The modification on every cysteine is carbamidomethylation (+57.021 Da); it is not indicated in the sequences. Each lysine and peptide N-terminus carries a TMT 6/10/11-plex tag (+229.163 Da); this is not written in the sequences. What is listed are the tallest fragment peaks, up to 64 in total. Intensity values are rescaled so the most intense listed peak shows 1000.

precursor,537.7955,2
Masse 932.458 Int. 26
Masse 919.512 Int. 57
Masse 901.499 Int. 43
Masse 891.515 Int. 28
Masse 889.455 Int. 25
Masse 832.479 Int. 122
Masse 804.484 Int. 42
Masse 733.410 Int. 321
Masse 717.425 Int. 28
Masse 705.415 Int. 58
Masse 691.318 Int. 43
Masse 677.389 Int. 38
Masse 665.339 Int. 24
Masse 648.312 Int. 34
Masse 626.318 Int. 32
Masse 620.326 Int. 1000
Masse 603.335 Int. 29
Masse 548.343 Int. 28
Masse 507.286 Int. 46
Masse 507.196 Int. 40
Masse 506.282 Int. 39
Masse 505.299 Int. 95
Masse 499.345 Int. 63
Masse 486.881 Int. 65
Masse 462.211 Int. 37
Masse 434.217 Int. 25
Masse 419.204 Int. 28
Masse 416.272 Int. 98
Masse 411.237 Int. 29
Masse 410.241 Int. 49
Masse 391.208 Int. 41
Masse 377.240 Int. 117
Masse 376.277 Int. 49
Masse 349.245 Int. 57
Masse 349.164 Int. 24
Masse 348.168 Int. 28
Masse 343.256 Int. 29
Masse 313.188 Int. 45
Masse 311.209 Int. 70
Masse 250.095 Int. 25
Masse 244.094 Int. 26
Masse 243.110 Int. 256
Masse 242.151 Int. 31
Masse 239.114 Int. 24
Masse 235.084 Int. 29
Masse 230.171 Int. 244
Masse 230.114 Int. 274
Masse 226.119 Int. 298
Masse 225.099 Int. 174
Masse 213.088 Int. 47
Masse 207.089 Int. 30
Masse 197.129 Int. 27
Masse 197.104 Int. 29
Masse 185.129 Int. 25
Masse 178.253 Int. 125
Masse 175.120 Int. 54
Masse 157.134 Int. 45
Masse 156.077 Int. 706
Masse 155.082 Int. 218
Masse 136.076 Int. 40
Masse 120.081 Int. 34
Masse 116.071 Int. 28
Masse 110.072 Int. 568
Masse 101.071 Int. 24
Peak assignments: y1 +H at 156.077, y2 +S at 243.110, b1 +F at 377.240, b2 +Q at 505.299, b3 +D at 620.326, b4 +I at 733.410, b5 +V at 832.479, b6 +S at 919.512, y2-H2O at 225.099, b6-H2O at 901.499, a1 at 349.245, a4 at 705.415, a5 at 804.484, a6 at 891.515, internal QD at 244.094, immonium Q at 101.071, immonium H at 110.072, immonium F at 120.081, tag ion at 230.171
Suggested sequence: FQDIVSH
Posterior probability: 0.98
Competing matches: none
Molecular formula: C46[13C]4H76N11[15N]O14
Mass error: +5.2 ppm
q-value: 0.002
Protein: RNA methyltransferase, TrmH family, group 3 (Dhaf_0401, B8G1U5)
Location: 36-42
Organism: Desulfitobacterium hafniense
Termini: one end was not made by the enzyme
Residues whose order the peaks leave open: none

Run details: Origin (species): Desulfitobacterium hafniense DCB-2. The sample: strain: DCB-2; material: cells; extract: OFF-Gel peptide fraction; fraction: 04. Proteins were proteolysed with trypsin. Instrument and fragmentation method: Orbitrap Fusion Lumos, HCD.